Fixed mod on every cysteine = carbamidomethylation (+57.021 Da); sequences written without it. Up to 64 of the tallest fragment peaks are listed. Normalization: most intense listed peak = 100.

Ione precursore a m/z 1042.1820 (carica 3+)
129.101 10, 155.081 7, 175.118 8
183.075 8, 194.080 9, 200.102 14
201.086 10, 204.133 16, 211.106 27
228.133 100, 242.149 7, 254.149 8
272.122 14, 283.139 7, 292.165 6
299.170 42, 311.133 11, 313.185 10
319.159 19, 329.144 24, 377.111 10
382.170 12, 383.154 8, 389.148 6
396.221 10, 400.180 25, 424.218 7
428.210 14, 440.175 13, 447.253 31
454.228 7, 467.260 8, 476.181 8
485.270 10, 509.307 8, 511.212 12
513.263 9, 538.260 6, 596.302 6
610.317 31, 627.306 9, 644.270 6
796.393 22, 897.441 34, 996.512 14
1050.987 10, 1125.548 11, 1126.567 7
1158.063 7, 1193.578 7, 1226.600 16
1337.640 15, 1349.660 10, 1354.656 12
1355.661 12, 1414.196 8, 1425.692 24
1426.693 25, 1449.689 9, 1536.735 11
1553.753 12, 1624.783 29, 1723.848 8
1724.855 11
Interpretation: VQAEAGAIATLSCEVAQAQTEVTWYKDGK
Reliability: high
Runners-up: none close
PTMs: only the fixed ones
Molecular formula: C135H214N36O47S
Theoretical neutral mass: 3123.5183 Da
Mass error: +1.9 ppm
Observed mass: 3123.524 Da
Labelled peaks: y1-H2O = 129.101; AE-H2O internal = 183.075; QA internal = 200.102; AE internal = 201.086; y2 = 204.133; b2-NH3 = 211.106; b2 = 228.133; GAI internal = 242.149; AEA internal = 272.122; YK internal = 292.165; b3 = 299.170; QAE-H2O internal = 311.133; AGAI internal = 313.185; y3 = 319.159; QAE internal = 329.144; SCE internal = 377.111; CEV internal = 389.148; QAEA internal = 400.180; b4 = 428.210; y4 = 447.253; SCEV internal = 476.181; b6-H2O = 538.260; y5 = 610.317; b7 = 627.306; y6 = 796.393; y7 = 897.441; y8 = 996.512; y9 = 1125.548; y10 = 1226.600; y11-NH3 = 1337.640; y11 = 1354.656; y11 iso1 = 1355.661; y12 = 1425.692; y12 iso1 = 1426.693; y13-NH3 = 1536.735; y13 = 1553.753; y14 = 1624.783; y15 = 1723.848; y15 iso1 = 1724.855

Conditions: This one is from Homo sapiens. Sample details: clinical group: histologically normal; time: fetal; material: heart; extract: basic reversed-phase peptide fractionation; method: basic reversed-phase fractionation, LTQ Orbitrap Elite; fraction: 06. Proteins were subjected to digestion with trypsin. Note that fragmentation was by HCD.